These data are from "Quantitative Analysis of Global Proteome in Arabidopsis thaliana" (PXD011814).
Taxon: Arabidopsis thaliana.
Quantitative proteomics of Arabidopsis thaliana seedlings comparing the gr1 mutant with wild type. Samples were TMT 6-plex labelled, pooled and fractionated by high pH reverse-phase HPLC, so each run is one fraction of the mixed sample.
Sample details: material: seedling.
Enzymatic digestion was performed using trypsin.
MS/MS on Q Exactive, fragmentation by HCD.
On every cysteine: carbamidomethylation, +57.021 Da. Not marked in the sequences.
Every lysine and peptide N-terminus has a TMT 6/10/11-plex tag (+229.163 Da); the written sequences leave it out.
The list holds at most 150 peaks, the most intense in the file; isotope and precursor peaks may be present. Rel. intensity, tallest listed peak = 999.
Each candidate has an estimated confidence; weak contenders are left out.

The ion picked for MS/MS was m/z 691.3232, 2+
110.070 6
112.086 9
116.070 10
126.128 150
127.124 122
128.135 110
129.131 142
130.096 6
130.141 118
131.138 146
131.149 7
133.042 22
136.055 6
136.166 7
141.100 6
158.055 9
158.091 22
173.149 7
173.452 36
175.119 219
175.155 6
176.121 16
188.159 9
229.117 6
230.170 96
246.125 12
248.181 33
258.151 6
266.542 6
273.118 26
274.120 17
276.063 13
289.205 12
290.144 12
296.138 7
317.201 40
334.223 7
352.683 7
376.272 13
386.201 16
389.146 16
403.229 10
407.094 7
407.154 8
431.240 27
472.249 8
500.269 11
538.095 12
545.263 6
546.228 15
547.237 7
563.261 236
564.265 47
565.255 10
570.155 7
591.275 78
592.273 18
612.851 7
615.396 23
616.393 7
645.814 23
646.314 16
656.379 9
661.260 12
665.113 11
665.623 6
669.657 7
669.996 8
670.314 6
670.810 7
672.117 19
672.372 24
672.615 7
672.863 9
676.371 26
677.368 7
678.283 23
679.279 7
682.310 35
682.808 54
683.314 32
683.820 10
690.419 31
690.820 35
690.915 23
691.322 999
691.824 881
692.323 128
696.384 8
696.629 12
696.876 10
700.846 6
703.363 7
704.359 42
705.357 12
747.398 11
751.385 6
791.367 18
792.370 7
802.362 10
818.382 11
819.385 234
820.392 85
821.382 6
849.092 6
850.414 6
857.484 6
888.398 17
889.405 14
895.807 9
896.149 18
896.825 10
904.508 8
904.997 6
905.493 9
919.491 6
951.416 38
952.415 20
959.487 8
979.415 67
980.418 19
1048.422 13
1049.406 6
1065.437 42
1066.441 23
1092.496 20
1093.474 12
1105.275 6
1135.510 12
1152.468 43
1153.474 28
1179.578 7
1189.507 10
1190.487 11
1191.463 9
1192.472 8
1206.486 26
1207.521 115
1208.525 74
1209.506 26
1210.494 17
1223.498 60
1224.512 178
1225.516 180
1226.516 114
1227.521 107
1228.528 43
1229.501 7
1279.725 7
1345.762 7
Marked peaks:
m/z 112.09: imm(R-NH3)
m/z 126.13: reporter
m/z 127.12: reporter
m/z 128.14: reporter
m/z 129.13: reporter
m/z 130.14: reporter
m/z 131.14: reporter
m/z 131.15: reporter
m/z 133.04: imm(C(cam))
m/z 158.09: y1-NH3
m/z 175.12: y1
m/z 176.12: y1 iso1
m/z 229.12: ID internal
m/z 230.17: cleaved tag
m/z 246.13: CI-CO internal
m/z 273.12: y2-NH3
m/z 274.12: CI internal
m/z 276.06: DC internal
m/z 289.21: a1
m/z 290.14: y2
m/z 317.20: b1
m/z 386.20: y3-NH3
m/z 389.15: CID internal
m/z 403.23: y3
m/z 431.24: b2
m/z 546.23: y4-NH3
m/z 563.26: y4
m/z 564.27: y4 iso1
m/z 591.28: b3
m/z 592.27: b3 iso1
m/z 661.26: y5-NH3
m/z 678.28: y5
m/z 682.31: precursor-H2O 2+
m/z 682.81: precursor-NH3 2+
m/z 683.31: precursor-NH3 2+ iso1
m/z 683.82: precursor-NH3 2+ iso2
m/z 691.32: precursor 2+
m/z 691.82: precursor 2+ iso1
m/z 692.32: precursor 2+ iso2
m/z 704.36: b4
m/z 705.36: b4 iso1
m/z 791.37: y6
m/z 792.37: y6 iso1
m/z 802.36: b5-NH3
m/z 819.39: b5
m/z 820.39: b5 iso1
m/z 951.42: a6
m/z 952.42: a6 iso1
m/z 979.42: b6
m/z 980.42: b6 iso1
m/z 1048.42: y8-NH3
m/z 1065.44: y8
m/z 1066.44: y8 iso1
m/z 1092.50: b7
m/z 1189.51: b8-H2O
m/z 1190.49: b8-NH3
m/z 1207.52: b8
m/z 1208.53: b8 iso1
Call: SNCIDCLDR (0.99)
Modified residues: only the fixed ones
Formula: C51[13C]4H93N16[15N]O20S2
Cleavages seen: 8 of 8
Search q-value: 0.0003
Neutral mass: 1380.632 Da